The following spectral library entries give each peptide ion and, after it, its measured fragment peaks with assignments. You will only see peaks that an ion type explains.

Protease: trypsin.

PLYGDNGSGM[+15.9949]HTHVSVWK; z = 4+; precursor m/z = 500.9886
136.078	1000 [imm Y]
147.116	266 [y1+]
159.094	734 [imm W]
183.151	914 [a2+]
211.148	287 [b2+]
316.169	191 [y2-NH3+]
333.189	414 [y2+]
425.214	94 [int(THVS)]
432.266	91 [y3+]
519.286	154 [y4+]
546.250	192 [b5+]
618.358	85 [y5+]
755.429	91 [y6+]
856.465	71 [y7+]
993.519	70 [y8+]
Confidence: 0.99